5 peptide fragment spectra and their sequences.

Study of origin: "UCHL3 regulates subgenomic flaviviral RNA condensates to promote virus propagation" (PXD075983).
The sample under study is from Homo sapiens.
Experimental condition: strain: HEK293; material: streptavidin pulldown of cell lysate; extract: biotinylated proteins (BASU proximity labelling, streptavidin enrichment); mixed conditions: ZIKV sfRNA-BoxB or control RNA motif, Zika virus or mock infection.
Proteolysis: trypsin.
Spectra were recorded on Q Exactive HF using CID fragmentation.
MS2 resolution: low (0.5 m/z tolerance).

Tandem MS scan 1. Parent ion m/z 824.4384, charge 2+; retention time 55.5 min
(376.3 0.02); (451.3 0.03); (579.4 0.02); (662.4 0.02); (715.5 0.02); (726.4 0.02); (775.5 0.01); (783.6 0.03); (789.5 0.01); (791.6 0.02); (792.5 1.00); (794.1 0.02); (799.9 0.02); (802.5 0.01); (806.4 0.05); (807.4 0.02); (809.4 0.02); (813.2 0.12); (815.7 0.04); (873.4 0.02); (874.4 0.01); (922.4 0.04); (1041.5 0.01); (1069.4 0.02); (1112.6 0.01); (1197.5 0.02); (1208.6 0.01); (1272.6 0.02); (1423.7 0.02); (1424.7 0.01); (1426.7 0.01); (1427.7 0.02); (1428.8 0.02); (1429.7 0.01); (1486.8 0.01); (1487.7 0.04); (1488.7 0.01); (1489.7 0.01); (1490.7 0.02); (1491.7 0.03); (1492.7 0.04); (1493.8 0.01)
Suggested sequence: [TMTpro]-AC[Carbamidomethyl]GSEIM[Oxidation]QK[TMTpro]
Match confidence: high, 90%
Alternatives: none close
Chemical formula: C56[13C]14H120N14[15N]4O22S2
Theoretical neutral mass: 1646.8617 Da
Protein match: Desmoplakin (DSP, P15924)
Protein's organism: Homo sapiens
Observed mass: 1646.862 Da
Explained peaks:
(376.3 0.02) ?; (451.3 0.03) y1; (579.4 0.02) y2; (662.4 0.02) b4-H2O; (715.5 0.02) ?; (726.4 0.02) y3; (775.5 0.01) ?; (783.6 0.03) ?; (789.5 0.01) ?; (791.6 0.02) ?; (792.5 1.00) ?; (794.1 0.02) ?; (799.9 0.02) ?; (802.5 0.01) ?; (806.4 0.05) ?; (807.4 0.02) ?; (809.4 0.02) b5; (813.2 0.12) ?; (815.7 0.04) p-H2O++; (873.4 0.02) ?; (874.4 0.01) ?; (922.4 0.04) b6; (1041.5 0.01) ?; (1069.4 0.02) ?; (1112.6 0.01) ?; (1197.5 0.02) b8; (1208.6 0.01) ?; (1272.6 0.02) ?; (1423.7 0.02) ?; (1424.7 0.01) ?; (1426.7 0.01) ?; (1427.7 0.02) ?; (1428.8 0.02) ?; (1429.7 0.01) ?; (1486.8 0.01) ?; (1487.7 0.04) ?; (1488.7 0.01) ?; (1489.7 0.01) ?; (1490.7 0.02) ?; (1491.7 0.03) ?; (1492.7 0.04) ?; (1493.8 0.01) ?

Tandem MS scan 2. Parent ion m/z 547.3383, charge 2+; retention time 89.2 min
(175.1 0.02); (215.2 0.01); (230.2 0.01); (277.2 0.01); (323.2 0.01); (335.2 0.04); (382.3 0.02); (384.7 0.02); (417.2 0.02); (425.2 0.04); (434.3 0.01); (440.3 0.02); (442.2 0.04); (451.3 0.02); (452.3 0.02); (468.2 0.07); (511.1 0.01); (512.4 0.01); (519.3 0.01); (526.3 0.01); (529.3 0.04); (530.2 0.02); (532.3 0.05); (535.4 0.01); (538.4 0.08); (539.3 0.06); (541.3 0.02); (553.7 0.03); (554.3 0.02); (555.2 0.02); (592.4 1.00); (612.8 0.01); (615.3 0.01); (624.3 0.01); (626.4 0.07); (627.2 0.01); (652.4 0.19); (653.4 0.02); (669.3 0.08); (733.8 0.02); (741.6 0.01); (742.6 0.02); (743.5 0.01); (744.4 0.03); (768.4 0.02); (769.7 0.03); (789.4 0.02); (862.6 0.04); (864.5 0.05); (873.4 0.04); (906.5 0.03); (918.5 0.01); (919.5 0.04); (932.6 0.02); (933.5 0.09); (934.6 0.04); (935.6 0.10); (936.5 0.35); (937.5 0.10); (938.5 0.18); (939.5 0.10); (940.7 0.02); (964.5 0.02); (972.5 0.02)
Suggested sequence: [TMTpro]-FTVPGLR
Match confidence: high, 85%
Alternatives: none close
Chemical formula: C45[13C]7H85N11[15N]2O12
Theoretical neutral mass: 1092.6616 Da
Protein match: Myomesin-3 (MYOM3, Q5VTT5)
Protein's organism: Homo sapiens
Observed mass: 1092.662 Da
Explained peaks:
(175.1 0.02) y1; (215.2 0.01) ?; (230.2 0.01) ?; (277.2 0.01) ?; (323.2 0.01) ?; (335.2 0.04) ?; (382.3 0.02) ?; (384.7 0.02) ?; (417.2 0.02) ?; (425.2 0.04) y4-NH3; (434.3 0.01) ?; (440.3 0.02) ?; (442.2 0.04) y4; (451.3 0.02) ?; (452.3 0.02) ?; (468.2 0.07) ?; (511.1 0.01) ?; (512.4 0.01) ?; (519.3 0.01) ?; (526.3 0.01) ?; (529.3 0.04) ?; (530.2 0.02) ?; (532.3 0.05) ?; (535.4 0.01) ?; (538.4 0.08) p-H2O++; (539.3 0.06) ?; (541.3 0.02) ?; (553.7 0.03) ?; (554.3 0.02) ?; (555.2 0.02) ?; (592.4 1.00) ?; (612.8 0.01) ?; (615.3 0.01) ?; (624.3 0.01) ?; (626.4 0.07) ?; (627.2 0.01) ?; (652.4 0.19) b3; (653.4 0.02) b3 13C; (669.3 0.08) ?; (733.8 0.02) ?; (741.6 0.01) ?; (742.6 0.02) ?; (743.5 0.01) ?; (744.4 0.03) ?; (768.4 0.02) ?; (769.7 0.03) ?; (789.4 0.02) ?; (862.6 0.04) ?; (864.5 0.05) ?; (873.4 0.04) ?; (906.5 0.03) ?; (918.5 0.01) ?; (919.5 0.04) b6; (932.6 0.02) ?; (933.5 0.09) ?; (934.6 0.04) ?; (935.6 0.10) ?; (936.5 0.35) ?; (937.5 0.10) ?; (938.5 0.18) ?; (939.5 0.10) ?; (940.7 0.02) ?; (964.5 0.02) ?; (972.5 0.02) ?

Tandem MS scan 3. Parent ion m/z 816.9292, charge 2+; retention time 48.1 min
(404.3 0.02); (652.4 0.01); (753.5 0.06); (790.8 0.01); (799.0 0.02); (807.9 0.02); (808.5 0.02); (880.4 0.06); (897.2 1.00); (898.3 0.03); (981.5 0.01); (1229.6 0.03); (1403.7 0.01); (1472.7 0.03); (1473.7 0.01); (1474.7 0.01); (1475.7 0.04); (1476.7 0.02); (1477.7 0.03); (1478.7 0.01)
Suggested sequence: [TMTpro]-VC[Carbamidomethyl]SNDTGSGK[TMTpro]
Match confidence: high, 90%
Alternatives: none close
Chemical formula: C54[13C]14H115N15[15N]4O24S
Theoretical neutral mass: 1631.8434 Da
Protein match: DNA-directed RNA polymerase I subunit RPA2 (POLR1B, Q9H9Y6)
Protein's organism: Homo sapiens
Observed mass: 1631.844 Da
Explained peaks:
(404.3 0.02) b1; (652.4 0.01) y4; (753.5 0.06) y5; (790.8 0.01) ?; (799.0 0.02) ?; (807.9 0.02) ?; (808.5 0.02) ?; (880.4 0.06) b5; (897.2 1.00) ?; (898.3 0.03) ?; (981.5 0.01) b6; (1229.6 0.03) y9; (1403.7 0.01) ?; (1472.7 0.03) ?; (1473.7 0.01) ?; (1474.7 0.01) ?; (1475.7 0.04) ?; (1476.7 0.02) ?; (1477.7 0.03) ?; (1478.7 0.01) ?

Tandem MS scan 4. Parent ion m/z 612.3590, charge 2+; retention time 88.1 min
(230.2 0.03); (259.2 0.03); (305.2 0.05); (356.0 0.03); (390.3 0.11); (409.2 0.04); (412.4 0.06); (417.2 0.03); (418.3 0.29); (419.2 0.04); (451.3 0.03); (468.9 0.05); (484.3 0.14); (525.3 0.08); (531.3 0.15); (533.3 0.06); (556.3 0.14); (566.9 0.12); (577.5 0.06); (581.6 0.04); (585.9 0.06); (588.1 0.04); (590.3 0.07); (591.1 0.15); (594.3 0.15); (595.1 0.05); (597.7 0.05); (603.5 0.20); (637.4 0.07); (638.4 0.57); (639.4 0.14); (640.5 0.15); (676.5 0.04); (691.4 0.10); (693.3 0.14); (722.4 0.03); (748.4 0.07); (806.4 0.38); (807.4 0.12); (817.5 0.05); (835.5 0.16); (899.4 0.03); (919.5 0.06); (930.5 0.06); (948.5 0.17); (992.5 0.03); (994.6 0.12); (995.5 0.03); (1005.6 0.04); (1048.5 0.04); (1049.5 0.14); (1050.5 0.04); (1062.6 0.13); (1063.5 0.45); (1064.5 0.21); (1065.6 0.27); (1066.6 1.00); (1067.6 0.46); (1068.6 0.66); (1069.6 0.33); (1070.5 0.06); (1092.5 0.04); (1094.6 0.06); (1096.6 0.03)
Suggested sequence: [TMTpro]-LLC[Carbamidomethyl]GSLTR
Match confidence: very high, 99%
Alternatives: none close
Chemical formula: C46[13C]7H95N13[15N]2O15S
Theoretical neutral mass: 1222.7028 Da
Protein match: Gem-associated protein 4 (GEMIN4, P57678)
Protein's organism: Homo sapiens
Observed mass: 1222.703 Da
Explained peaks:
(230.2 0.03) ?; (259.2 0.03) y2-NH3; (305.2 0.05) ?; (356.0 0.03) ?; (390.3 0.11) a1; (409.2 0.04) ?; (412.4 0.06) ?; (417.2 0.03) ?; (418.3 0.29) b1; (419.2 0.04) b1 13C; (451.3 0.03) ?; (468.9 0.05) ?; (484.3 0.14) ?; (525.3 0.08) ?; (531.3 0.15) b2; (533.3 0.06) y5; (556.3 0.14) ?; (566.9 0.12) ?; (577.5 0.06) ?; (581.6 0.04) ?; (585.9 0.06) ?; (588.1 0.04) ?; (590.3 0.07) ?; (591.1 0.15) ?; (594.3 0.15) ?; (595.1 0.05) ?; (597.7 0.05) ?; (603.5 0.20) p-H2O++; (637.4 0.07) ?; (638.4 0.57) ?; (639.4 0.14) ?; (640.5 0.15) ?; (676.5 0.04) ?; (691.4 0.10) b3; (693.3 0.14) y6; (722.4 0.03) ?; (748.4 0.07) b4; (806.4 0.38) y7; (807.4 0.12) y7 13C; (817.5 0.05) b5-H2O; (835.5 0.16) b5; (899.4 0.03) ?; (919.5 0.06) ?; (930.5 0.06) b6-H2O; (948.5 0.17) b6; (992.5 0.03) ?; (994.6 0.12) ?; (995.5 0.03) ?; (1005.6 0.04) ?; (1048.5 0.04) ?; (1049.5 0.14) b7; (1050.5 0.04) b7 13C; (1062.6 0.13) ?; (1063.5 0.45) ?; (1064.5 0.21) ?; (1065.6 0.27) ?; (1066.6 1.00) ?; (1067.6 0.46) ?; (1068.6 0.66) ?; (1069.6 0.33) ?; (1070.5 0.06) ?; (1092.5 0.04) ?; (1094.6 0.06) ?; (1096.6 0.03) ?

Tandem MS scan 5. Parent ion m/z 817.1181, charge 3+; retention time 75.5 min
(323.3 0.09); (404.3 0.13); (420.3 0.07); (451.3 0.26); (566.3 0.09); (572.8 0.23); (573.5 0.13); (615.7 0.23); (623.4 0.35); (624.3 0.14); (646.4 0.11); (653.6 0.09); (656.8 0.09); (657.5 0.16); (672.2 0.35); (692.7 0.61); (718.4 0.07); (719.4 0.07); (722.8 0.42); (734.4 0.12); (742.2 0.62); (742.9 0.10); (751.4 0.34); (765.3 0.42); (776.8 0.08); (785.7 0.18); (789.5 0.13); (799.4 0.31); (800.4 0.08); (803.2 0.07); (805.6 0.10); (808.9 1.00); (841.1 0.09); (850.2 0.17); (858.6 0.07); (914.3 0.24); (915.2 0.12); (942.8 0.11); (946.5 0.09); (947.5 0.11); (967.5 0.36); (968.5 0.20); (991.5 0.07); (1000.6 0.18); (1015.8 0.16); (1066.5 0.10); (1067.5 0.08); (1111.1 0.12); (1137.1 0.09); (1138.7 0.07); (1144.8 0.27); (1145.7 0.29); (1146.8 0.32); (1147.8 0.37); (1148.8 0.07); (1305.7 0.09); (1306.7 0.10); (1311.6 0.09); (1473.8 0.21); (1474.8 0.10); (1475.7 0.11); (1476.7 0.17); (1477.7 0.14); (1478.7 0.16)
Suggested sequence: [TMTpro]-DK[TMTpro]YEPAAVSEQGDK[TMTpro]
Match confidence: very high, 99%
Alternatives: none close
Chemical formula: C89[13C]21H176N20[15N]6O35
Theoretical neutral mass: 2448.3318 Da
Protein match: Sodium/potassium-transporting ATPase subunit alpha-1 (ATP1A1, P05023)
Protein's organism: Homo sapiens
Observed mass: 2448.332 Da
Explained peaks:
(323.3 0.09) ?; (404.3 0.13) ?; (420.3 0.07) b1; (451.3 0.26) y1; (566.3 0.09) y2; (572.8 0.23) b4++; (573.5 0.13) ?; (615.7 0.23) ?; (623.4 0.35) y3; (624.3 0.14) y3 13C; (646.4 0.11) ?; (653.6 0.09) y10++; (656.8 0.09) b6++; (657.5 0.16) ?; (672.2 0.35) ?; (692.7 0.61) b7++; (718.4 0.07) ?; (719.4 0.07) ?; (722.8 0.42) ?; (734.4 0.12) y4-NH3; (742.2 0.62) b8++; (742.9 0.10) ?; (751.4 0.34) y4; (765.3 0.42) ?; (776.8 0.08) ?; (785.7 0.18) b9++; (789.5 0.13) ?; (799.4 0.31) y12++; (800.4 0.08) ?; (803.2 0.07) ?; (805.6 0.10) ?; (808.9 1.00) ?; (841.1 0.09) b10-H2O++; (850.2 0.17) b10++; (858.6 0.07) ?; (914.3 0.24) b11++; (915.2 0.12) ?; (942.8 0.11) b12++; (946.5 0.09) ?; (947.5 0.11) ?; (967.5 0.36) y6; (968.5 0.20) y6 13C; (991.5 0.07) ?; (1000.6 0.18) ?; (1015.8 0.16) y13++; (1066.5 0.10) y7; (1067.5 0.08) y7 13C; (1111.1 0.12) ?; (1137.1 0.09) ?; (1138.7 0.07) ?; (1144.8 0.27) ?; (1145.7 0.29) ?; (1146.8 0.32) ?; (1147.8 0.37) ?; (1148.8 0.07) ?; (1305.7 0.09) y10; (1306.7 0.10) ?; (1311.6 0.09) ?; (1473.8 0.21) ?; (1474.8 0.10) ?; (1475.7 0.11) ?; (1476.7 0.17) ?; (1477.7 0.14) ?; (1478.7 0.16) ?